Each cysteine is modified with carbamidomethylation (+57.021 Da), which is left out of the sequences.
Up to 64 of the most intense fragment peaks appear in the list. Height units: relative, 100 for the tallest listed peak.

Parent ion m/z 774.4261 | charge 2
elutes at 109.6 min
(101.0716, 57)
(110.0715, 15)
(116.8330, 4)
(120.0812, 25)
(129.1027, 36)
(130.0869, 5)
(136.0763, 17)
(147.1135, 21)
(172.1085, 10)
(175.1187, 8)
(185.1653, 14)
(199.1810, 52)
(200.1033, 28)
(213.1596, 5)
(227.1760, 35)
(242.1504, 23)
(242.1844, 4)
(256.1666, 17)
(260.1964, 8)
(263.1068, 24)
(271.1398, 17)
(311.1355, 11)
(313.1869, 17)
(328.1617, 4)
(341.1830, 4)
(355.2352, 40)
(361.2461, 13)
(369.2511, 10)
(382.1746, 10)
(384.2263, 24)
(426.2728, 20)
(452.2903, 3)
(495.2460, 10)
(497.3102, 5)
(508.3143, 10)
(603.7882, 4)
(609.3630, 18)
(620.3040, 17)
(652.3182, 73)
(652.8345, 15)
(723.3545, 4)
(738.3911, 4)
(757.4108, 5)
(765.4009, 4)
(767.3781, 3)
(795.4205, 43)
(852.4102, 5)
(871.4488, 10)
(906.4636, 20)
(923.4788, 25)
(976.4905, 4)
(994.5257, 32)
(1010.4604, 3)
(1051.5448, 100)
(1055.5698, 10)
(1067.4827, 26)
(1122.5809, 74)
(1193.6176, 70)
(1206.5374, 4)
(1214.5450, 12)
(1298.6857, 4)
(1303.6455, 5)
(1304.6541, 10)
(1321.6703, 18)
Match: ILQAAGAQGETFTLK
Posterior probability: 0.99
Chemical formula: C69H114N18O22; Monoisotopic mass: 1546.8355 Da; Precursor error: +1.4 ppm; Intensity explained: 71%; Cleavages seen: 12 of 14; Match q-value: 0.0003; Order not shown by the fragments: G9-E10
Annotation:
- y1, 147.1135
- y2, 260.1964
- y3, 361.2461
- y4, 508.3143
- y5, 609.3630
- y7, 795.4205
- y8, 923.4788
- y9, 994.5257
- y10, 1051.5448
- y11, 1122.5809
- y12, 1193.6176
- y13, 1321.6703
- b2, 227.1760
- b3, 355.2352
- b4, 426.2728
- b5, 497.3102
- y1-H2O, 129.1027
- y1-NH3, 130.0869
- y8-NH3, 906.4636
- y13-NH3, 1304.6541
- y13-NH3++, 652.8345
- a2, 199.1810
- internal QA-CO, 172.1085
- internal QA, 200.1033
- internal LQ, 242.1504
- internal QAA, 271.1398
- internal LQA, 313.1869
- internal QAAG, 328.1617
- internal LQAA, 384.2263
- imm Q, 101.0716
- imm F, 120.0812

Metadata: Sample details: organism: Gallus gallus; fraction: high-pH fraction 7. Cleaved with trypsin. Instrument = Q Exactive; fragmentation = HCD.